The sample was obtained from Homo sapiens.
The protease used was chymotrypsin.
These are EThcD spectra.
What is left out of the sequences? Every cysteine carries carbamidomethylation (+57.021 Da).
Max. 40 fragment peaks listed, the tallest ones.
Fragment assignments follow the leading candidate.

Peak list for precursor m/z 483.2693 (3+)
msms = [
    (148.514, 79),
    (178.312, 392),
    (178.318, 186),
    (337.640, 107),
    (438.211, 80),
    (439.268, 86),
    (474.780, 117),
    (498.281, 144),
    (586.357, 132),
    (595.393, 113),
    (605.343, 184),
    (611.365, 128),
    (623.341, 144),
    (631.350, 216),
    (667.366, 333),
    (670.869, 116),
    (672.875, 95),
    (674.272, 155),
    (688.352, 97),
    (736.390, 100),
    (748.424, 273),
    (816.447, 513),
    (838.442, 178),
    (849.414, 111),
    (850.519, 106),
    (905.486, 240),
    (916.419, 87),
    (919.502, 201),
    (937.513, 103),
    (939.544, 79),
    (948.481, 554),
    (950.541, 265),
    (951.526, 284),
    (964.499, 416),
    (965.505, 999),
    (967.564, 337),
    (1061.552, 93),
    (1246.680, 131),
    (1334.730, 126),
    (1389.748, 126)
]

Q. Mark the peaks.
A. 667.366 c12++, 951.526 c9, 748.424 z6, 631.350 y11++, 838.442 c8, 498.281 z4, 623.341 z11++, 586.357 c6, 1246.680 z11+H, 611.365 z5, 672.875 z12++, 1061.552 z9

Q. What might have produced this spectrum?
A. SVAITPDHLEPRL
Match confidence: 99%
Other possibilities: none in contention

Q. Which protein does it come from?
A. Collagen alpha-1(VI) chain (COL6A1, P12109), residues 188 to 200.